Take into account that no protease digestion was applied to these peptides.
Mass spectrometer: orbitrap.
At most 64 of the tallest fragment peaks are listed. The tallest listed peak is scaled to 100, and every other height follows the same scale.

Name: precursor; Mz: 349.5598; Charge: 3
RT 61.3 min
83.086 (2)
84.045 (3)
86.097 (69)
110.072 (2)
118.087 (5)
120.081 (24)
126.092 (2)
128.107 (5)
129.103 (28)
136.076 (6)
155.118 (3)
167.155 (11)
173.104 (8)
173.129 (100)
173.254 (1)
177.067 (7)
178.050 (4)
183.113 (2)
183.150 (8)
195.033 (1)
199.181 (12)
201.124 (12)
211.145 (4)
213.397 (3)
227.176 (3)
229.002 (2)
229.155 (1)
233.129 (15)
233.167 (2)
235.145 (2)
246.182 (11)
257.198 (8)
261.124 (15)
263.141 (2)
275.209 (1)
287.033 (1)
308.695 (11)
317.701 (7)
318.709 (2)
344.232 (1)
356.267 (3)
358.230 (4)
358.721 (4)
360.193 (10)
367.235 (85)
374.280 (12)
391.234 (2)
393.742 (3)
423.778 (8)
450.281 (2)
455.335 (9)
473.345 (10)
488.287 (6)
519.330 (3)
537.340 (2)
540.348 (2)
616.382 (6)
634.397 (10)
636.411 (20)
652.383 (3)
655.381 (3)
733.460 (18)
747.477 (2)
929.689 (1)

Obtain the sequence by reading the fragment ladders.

The precursor ion (m/z 349.5598, charge 3+) has a neutral mass of 1045.658 Da.

In the y series, reading runs from the C-terminus and begins at water plus a proton (19.018):
y1 118.087: +99.069 = V
y2 246.182: +128.095 = K
y3 374.280: +128.098 = K
y4 473.345: +99.065 = V
y5 636.411: +163.066 = Y
y6 733.460: +97.049 = P
Taking the last y ion from MH+ leaves 313.20 = an unresolved gap

Reading, N- to C-terminus: {313.20}PYVKKV (unresolved stretches are given as masses).

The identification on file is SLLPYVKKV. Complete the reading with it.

SLL accounts for the 313.20 gap (calc. 313.200).
The peptide's calculated mass is 1045.654 Da.

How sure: 99%
Peak assignments: y_1 (118.087) | y_2 (246.182) | y_3 (374.280) | y_4 (473.345) | y_5 (636.411) | y_5²⁺ (318.709) | y_6 (733.460) | y_6²⁺ (367.235) | y_7²⁺ (423.778) | b_2 (201.124) | y_2-NH3 (229.155) | y_3-H2O (356.267) | y_4-H2O (455.335) | y_6-NH3²⁺ (358.721) | b_2-H2O (183.113) | b_6-H2O (655.381) | a_2 (173.129) | internal LP-CO (183.150) | internal LL-CO (199.181) | internal LP (211.145) | internal LL (227.176) | internal PY-CO (233.129) | internal YV-CO (235.145) | internal KK (257.198) | internal PY (261.124) | internal YV (263.141) | internal PYV (360.193) | internal YVK (391.234) | internal PYVK (488.287) | internal YVKK (519.330) | internal PYVKK (616.382) | L/I immonium (86.097) | Y immonium (136.076)